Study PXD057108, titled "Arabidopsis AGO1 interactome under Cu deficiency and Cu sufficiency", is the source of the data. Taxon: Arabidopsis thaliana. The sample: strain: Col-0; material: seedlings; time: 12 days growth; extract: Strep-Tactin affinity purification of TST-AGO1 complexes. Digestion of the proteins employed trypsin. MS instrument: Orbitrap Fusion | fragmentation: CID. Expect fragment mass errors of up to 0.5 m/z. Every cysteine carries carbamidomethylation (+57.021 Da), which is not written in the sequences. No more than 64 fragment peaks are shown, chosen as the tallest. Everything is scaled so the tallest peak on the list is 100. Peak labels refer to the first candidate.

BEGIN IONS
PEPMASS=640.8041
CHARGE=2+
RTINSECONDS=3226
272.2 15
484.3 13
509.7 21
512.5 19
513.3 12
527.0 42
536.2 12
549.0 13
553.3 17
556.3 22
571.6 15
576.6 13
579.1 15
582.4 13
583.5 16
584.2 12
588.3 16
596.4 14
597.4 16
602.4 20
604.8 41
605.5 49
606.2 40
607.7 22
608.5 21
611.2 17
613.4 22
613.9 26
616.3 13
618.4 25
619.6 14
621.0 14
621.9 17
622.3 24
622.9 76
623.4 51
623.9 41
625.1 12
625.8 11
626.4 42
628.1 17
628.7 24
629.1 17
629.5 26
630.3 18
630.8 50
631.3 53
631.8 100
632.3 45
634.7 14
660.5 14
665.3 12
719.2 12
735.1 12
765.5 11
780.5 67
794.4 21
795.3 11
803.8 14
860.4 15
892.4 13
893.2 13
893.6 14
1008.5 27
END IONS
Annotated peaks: 536.2 y4; 665.3 y5 +E; 780.5 y6 +D; 893.6 y7 +L; 1008.5 y8 +D; 616.3 b6; 892.4 b8 +EF; 484.3 b5-NH3; 631.8 p-H2O++
Peptide call: TGNDLDEFLEK
Certainty: 99%
Mods: none
Elemental formula: C55H85N13O22
Calculated monoisotopic mass: 1279.5932 Da
Mass error: +0.3 ppm
Backbone bonds with an ion: 6 of 10
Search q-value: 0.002
Residues the ladder does not order: T1-N3, L9-K11